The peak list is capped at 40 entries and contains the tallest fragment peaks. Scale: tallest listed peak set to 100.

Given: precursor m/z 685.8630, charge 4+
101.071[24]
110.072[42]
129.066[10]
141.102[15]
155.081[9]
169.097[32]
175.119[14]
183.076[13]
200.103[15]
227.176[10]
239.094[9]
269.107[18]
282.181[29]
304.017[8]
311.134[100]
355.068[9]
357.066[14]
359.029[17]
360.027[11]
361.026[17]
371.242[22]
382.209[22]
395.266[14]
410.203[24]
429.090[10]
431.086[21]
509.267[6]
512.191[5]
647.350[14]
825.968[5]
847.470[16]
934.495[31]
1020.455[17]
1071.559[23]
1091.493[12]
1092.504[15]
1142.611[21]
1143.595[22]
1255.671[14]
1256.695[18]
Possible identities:
1) (-17.03)-QAQVVMHDQAPALIIAHSTVFEPVR | 99%
PTMs: cyclisation to pyroglutamate on the N-terminus
Matched intensity: 74%
Backbone bonds with an ion: 13 of 24
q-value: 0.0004
From protein: Dipeptide-binding protein (dppA, P23847)
Species: Escherichia coli
Observed mass: 2739.423 Da
Residues the ladder does not order: Q1-A2, M6-Q9, P11-I14, I15-A16, T19-V20, F21-E22, P23-V24
Ions assigned: {"101.071": "Q immonium", "110.072": "H immonium", "141.102": "int AP-CO", "155.081": "a2", "169.097": "int AP", "175.119": "y1", "183.076": "b2", "200.103": "int AQ", "227.176": "int LI", "269.107": "int MH", "282.181": "int PAL", "311.134": "b3", "371.242": "y3", "382.209": "a4", "395.266": "int PALI", "410.203": "b4", "509.267": "b5", "512.191": "int MHDQ", "647.350": "y5", "847.470": "y7", "934.495": "y8", "1020.455": "b9", "1071.559": "y9", "1091.493": "b10", "1092.504": "b10 isotope", "1255.671": "y11"}

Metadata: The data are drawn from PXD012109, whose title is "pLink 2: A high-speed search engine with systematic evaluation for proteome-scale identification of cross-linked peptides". The sample under study is from Escherichia coli. E. coli BL21 grown in unlabeled or 15N M9, cells mixed 1:1; periplasmic proteins released by osmotic shock with NEM, TCA precipitated, trypsin digested, fractionated; nano LC-MS/MS on Q Exactive HF. The digesting enzyme was trypsin. The spectra were recorded with HCD fragmentation.